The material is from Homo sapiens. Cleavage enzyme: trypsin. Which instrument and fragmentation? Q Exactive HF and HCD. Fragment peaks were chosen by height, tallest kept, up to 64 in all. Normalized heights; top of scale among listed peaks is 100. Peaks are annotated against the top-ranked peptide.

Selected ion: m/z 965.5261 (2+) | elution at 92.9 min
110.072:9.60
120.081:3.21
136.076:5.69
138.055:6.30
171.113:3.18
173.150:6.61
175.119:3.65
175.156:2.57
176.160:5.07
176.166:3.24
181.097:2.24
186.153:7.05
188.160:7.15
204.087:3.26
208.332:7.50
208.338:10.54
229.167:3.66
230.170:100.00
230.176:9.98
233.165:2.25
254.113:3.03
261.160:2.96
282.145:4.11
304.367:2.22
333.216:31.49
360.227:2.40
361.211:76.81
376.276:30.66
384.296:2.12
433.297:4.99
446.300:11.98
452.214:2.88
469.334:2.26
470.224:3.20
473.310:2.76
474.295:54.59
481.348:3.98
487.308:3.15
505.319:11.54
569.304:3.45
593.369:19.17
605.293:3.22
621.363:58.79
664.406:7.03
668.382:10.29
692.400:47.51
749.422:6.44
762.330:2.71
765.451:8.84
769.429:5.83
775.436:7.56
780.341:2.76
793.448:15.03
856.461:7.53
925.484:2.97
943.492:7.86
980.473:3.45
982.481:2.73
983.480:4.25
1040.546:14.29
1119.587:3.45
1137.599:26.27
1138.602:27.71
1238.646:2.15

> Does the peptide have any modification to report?
Yes, it bears a TMT 6/10/11-plex tag on the N-terminus and a TMT 6/10/11-plex tag on K13.

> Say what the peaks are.
376.28 -> y1 +K(+229.16), 505.32 -> y2 +E, 668.38 -> y3 +Y, 769.43 -> y4 +T, 856.46 -> y5 +S, 943.49 -> y6 +S, 1040.55 -> y7 +P, 1137.60 -> y8 +P, 569.30 -> y8^2, 1238.65 -> y9 +T, 361.21 -> b1 +(+229.16)-M, 474.30 -> b2 +L, 621.36 -> b3 +F, 692.40 -> b4 +A, 793.45 -> b5 +T, 487.31 -> y2-H2O, 925.48 -> y6-H2O, 1119.59 -> y8-H2O, 775.44 -> b5-H2O, 333.22 -> a1, 446.30 -> a2, 593.37 -> a3, 664.41 -> a4, 765.45 -> a5, 233.17 -> int. LF-CO, 261.16 -> int. LF, 282.15 -> int. PPS, 470.22 -> int. PPSST, 120.08 -> F immonium, 136.08 -> Y immonium, 230.17 -> cleaved tag, 1138.60 -> y8 M+1

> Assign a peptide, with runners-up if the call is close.
(+229.16)-MLFATPPSSTYEK(+229.16)
Chance of being right: 99%
Next best: nothing close

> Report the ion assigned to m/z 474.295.
Peak at m/z 474.295, assigned b2: the first 2 residues (ML), charge 1+.

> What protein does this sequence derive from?
Regulator of microtubule dynamics protein 1 (RMDN1, Q96DB5), residues 231 to 243.

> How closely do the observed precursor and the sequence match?
Theory gives m/z 965.5234; the error is then +2.8 ppm.

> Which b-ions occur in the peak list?
b1, b2, b3, b4 and b5.